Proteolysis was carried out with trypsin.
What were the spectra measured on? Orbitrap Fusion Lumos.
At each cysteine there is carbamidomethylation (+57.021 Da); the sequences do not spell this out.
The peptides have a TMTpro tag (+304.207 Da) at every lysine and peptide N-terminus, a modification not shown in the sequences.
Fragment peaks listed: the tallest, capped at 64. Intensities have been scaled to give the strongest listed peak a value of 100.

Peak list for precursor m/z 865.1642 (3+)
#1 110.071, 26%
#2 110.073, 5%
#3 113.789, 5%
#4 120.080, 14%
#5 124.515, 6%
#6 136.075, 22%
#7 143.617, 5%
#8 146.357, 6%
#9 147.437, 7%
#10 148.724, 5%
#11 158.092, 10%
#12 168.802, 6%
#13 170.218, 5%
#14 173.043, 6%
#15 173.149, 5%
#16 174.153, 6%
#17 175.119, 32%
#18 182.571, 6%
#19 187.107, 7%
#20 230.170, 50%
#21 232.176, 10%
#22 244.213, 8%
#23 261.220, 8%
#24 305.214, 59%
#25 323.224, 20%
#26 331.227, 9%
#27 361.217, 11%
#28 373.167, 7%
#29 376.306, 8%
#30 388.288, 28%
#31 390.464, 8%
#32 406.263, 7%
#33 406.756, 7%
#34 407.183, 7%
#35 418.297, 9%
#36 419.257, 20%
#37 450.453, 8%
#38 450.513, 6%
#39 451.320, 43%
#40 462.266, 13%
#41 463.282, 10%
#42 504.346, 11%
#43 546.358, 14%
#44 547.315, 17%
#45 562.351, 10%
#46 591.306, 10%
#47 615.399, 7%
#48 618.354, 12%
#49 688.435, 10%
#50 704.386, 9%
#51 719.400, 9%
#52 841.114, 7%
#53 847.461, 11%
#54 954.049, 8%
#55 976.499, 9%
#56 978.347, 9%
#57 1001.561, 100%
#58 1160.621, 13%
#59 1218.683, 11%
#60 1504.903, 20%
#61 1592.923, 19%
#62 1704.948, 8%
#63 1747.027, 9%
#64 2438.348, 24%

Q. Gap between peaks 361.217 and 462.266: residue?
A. A residue mass of 101.048, that of threonine (T), matches the observed gap of 101.049.

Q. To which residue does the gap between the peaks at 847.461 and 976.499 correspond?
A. Here the gap is 129.038, a match for glutamate (E) with its residue mass of 129.043.

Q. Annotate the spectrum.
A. 175.119 -> y1 +R, 361.217 -> y3 +SV, 462.266 -> y4 +T, 688.435 -> y6 +LL, 1001.561 -> y9 +PSE, 1504.903 -> y11 +AK, 1747.027 -> y13 +EI, 419.257 -> b1 +N, 547.315 -> b2 +Q, 618.354 -> b3 +A, 719.400 -> b4 +T, 847.461 -> b5 +Q, 976.499 -> b6 +E, 1160.621 -> b8 +IA, 1592.923 -> b9 +K, 158.092 -> y1-NH3, 305.214 -> intact tag

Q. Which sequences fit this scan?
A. NQATQEIAKPSELLTSVR
P(correct): 99%

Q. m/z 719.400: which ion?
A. It is b4 at m/z 719.400: the first 4 residues (NQAT), charge 1+.

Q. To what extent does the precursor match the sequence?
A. Calculated m/z: 865.1650; error: -0.9 ppm.

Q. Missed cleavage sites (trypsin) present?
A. None were missed.

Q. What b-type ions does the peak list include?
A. b1, b2, b3, b4, b5, b6, b8 and b9.